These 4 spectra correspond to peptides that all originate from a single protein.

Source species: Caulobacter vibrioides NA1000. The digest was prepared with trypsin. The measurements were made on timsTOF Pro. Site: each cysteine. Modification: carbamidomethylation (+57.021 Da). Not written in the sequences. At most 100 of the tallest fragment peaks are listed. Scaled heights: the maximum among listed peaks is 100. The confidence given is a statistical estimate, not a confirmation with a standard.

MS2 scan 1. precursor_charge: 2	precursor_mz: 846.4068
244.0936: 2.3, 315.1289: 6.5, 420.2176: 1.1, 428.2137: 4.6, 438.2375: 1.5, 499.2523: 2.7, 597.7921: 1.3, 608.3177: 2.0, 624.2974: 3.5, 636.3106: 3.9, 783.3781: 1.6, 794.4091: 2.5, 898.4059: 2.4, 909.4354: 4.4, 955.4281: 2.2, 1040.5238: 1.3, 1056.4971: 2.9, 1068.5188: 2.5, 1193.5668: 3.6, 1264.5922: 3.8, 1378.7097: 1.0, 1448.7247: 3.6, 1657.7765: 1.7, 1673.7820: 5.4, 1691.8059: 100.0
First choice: NEAIAHFDGIGEQYK
P(correct): 0.99
Could also be: n/a
Peak assignments:
244.0936 b2
315.1289 b3
428.2137 b4
438.2375 y3
499.2523 b5
608.3177 a6
624.2974 y5
636.3106 b6
783.3781 b7
794.4091 y7
898.4059 b8
909.4354 y8
955.4281 b9
1040.5238 a10
1056.4971 y9
1068.5188 b10
1193.5668 y10
1264.5922 y11
1448.7247 y13
1691.8059 p

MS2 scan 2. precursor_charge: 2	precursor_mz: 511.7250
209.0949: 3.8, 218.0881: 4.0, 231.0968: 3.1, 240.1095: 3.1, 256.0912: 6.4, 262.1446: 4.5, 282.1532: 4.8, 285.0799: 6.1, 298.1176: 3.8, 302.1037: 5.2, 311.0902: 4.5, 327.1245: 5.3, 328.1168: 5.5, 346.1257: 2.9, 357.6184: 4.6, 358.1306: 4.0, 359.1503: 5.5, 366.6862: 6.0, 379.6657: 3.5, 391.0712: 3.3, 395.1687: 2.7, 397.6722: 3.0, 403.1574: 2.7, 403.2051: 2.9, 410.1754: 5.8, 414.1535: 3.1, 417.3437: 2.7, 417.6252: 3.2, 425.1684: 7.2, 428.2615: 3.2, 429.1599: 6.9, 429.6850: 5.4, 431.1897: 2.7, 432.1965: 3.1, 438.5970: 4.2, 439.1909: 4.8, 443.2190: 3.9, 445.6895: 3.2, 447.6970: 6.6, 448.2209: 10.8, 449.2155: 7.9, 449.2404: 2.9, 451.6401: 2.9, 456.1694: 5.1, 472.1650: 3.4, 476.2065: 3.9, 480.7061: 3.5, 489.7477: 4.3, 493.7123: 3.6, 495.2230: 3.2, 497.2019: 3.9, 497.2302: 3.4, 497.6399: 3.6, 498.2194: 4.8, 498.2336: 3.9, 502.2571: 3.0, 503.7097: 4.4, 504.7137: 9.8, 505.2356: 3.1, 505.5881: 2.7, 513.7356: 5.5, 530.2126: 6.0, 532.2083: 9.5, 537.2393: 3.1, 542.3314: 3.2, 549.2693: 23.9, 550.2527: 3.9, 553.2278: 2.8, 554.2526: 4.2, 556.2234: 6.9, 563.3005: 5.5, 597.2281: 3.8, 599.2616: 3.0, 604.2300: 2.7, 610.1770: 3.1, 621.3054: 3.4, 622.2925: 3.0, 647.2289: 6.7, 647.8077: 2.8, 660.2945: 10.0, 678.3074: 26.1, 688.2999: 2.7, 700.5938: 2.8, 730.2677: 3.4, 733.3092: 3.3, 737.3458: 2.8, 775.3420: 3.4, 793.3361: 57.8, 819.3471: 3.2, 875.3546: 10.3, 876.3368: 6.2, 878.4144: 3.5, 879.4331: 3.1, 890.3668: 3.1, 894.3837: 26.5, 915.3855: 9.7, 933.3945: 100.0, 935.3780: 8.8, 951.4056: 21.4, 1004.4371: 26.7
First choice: AGTDETWDK
P(correct): 0.99
Could also be: n/a
Peak assignments:
231.0968 int. ET
328.1168 int. TDE-H2O
346.1257 int. TDE
431.1897 y3-NH3
447.6970 y7^2
448.2209 y3
456.1694 b5-H2O
476.2065 y8^2
549.2693 y4
660.2945 y5-H2O
678.3074 y5
793.3361 y6
876.3368 b8
894.3837 y7
933.3945 y8-H2O
951.4056 y8

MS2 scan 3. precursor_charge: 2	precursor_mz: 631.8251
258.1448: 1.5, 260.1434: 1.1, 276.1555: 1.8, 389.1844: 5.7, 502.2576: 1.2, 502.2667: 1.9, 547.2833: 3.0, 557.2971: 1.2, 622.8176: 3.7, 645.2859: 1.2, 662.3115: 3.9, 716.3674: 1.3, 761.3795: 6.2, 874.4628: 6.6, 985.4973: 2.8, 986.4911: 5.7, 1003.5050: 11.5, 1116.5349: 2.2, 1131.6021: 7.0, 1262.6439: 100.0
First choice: MKEIVDRDEK
P(correct): 0.99
Could also be: n/a
Peak assignments:
258.1448 y2-H2O
260.1434 b2
276.1555 y2
389.1844 b3
502.2576 y8^2
502.2667 b4
547.2833 y4
557.2971 y9-H2O^2
622.8176 p-H2O^2
645.2859 y5-NH3
662.3115 y5
716.3674 b6
761.3795 y6
874.4628 y7
985.4973 y8-H2O
1003.5050 y8
1116.5349 b9
1131.6021 y9
1262.6439 p

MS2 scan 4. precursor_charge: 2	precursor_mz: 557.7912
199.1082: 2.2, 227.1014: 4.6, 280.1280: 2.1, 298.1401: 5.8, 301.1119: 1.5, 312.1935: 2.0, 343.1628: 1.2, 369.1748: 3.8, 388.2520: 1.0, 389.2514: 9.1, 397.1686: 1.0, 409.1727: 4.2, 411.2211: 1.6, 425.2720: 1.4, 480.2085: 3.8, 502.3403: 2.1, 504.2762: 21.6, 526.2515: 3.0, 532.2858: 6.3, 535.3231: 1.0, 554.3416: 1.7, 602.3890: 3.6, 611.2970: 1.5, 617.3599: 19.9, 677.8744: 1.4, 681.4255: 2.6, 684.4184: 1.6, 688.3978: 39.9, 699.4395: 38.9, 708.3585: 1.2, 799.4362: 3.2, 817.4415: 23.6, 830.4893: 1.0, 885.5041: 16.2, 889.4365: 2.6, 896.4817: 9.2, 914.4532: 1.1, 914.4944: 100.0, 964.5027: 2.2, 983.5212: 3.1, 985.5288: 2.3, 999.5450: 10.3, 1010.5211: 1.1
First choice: EAPEALDTIR
P(correct): 0.99
Could also be: n/a
Peak assignments:
199.1082 int. PE-CO
227.1014 int. PE
280.1280 b3-H2O
298.1401 b3
369.1748 int. APEA
389.2514 y3
409.1727 b4-H2O
411.2211 int. PEAL
480.2085 b5-H2O
504.2762 y4
526.2515 int. PEALD
611.2970 b6
617.3599 y5
688.3978 y6
799.4362 y7-H2O
817.4415 y7
896.4817 y8-H2O
914.4944 y8
985.5288 y9
Probable second peptide in the scan: INGEPTLLQK/2 at m/z 556.82, with y3 388.2520, y5 602.3890, y6 699.4395, y8 885.5041, y9 999.5450

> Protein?
Threonine--tRNA ligase (thrS, B8GZS7).

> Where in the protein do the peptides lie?
EAPEALDTIR (68-77), MKEIVDRDEK (129-138), NEAIAHFDGIGEQYK (147-161), AGTDETWDK (434-442).

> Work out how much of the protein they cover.
7% of the sequence (44 out of 655 residues).